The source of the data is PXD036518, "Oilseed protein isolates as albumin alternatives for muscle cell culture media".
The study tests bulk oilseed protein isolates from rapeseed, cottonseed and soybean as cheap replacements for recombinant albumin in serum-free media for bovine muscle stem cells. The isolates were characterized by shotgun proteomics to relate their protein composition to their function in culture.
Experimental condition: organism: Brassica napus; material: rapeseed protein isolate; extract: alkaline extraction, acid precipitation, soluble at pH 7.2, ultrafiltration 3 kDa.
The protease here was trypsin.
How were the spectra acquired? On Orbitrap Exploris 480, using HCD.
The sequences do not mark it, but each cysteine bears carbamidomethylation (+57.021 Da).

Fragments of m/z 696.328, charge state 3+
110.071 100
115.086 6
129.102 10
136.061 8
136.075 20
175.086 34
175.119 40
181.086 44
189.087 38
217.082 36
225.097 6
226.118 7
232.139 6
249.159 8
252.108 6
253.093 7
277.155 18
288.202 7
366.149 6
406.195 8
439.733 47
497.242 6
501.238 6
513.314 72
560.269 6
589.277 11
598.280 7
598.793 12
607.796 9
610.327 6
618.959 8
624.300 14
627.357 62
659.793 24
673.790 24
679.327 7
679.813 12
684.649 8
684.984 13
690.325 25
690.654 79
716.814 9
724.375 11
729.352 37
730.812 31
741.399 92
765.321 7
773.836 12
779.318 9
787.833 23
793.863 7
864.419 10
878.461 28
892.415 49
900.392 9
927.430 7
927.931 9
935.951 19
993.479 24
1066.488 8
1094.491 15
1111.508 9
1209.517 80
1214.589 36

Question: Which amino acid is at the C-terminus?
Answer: Arginine [R].

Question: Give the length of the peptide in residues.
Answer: Length: 17 residues.

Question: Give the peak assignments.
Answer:
  110.071 imm. H
  136.075 imm. Y
  175.119 y1
  189.087 a2
  217.082 b2
  225.097 int(DH-CO)
  226.118 int(PQ)
  252.108 int(HN)
  253.093 int(DH)
  288.202 y2
  366.149 int(HNN)
  439.733 y7²⁺
  497.242 y8²⁺
  501.238 b5
  513.314 y4
  589.277 y9-H2O²⁺
  598.280 y9²⁺
  610.327 y5-NH3
  624.300 y15³⁺
  627.357 y5
  673.790 b11²⁺
  679.813 y10²⁺
  690.325 precursor-H2O³⁺
  690.654 precursor-NH3³⁺
  724.375 y6-NH3
  729.352 b7
  730.812 b12²⁺
  741.399 y6
  779.318 b13-NH3²⁺
  787.833 b13²⁺
  793.863 y12²⁺
  864.419 a8
  878.461 y7
  892.415 b8
  900.392 b15²⁺
  927.430 y15-NH3²⁺
  927.931 y15-NH3²⁺ isotope
  935.951 y15²⁺
  993.479 y8
  1066.488 a9
  1094.491 b9
  1209.517 b10

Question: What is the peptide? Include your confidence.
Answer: SEAGRVEYW[Oxidation]DHNNPQIR
Confidence: strong
Not ruled out: n/a